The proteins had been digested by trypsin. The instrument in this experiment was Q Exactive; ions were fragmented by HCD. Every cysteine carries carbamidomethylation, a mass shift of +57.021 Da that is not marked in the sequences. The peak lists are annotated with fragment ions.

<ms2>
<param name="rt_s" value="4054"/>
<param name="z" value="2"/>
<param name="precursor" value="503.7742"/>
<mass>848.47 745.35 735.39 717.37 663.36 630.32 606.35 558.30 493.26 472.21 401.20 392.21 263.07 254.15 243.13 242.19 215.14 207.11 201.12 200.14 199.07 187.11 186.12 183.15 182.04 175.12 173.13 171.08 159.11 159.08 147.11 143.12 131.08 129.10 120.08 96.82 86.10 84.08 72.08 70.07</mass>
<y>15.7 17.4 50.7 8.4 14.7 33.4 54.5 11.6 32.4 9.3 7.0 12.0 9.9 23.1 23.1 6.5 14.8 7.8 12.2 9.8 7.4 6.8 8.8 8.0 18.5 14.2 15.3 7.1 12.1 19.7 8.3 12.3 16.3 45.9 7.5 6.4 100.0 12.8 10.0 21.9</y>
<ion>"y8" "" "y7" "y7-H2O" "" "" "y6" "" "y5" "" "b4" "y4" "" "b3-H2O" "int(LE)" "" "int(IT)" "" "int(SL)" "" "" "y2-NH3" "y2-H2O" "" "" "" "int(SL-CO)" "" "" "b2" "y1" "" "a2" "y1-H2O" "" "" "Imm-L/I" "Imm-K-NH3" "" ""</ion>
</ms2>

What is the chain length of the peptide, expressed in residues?
10 residues.

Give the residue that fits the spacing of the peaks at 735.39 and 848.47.
The gap equals 113.08 and corresponds to leucine or isoleucine (L/I), which has a residue mass of 113.08.

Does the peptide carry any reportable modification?
No modifications to list.

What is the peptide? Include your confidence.
1. ASLEITSTGK, high, 99%

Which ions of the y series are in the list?
y1, y4, y5, y6, y7 and y8.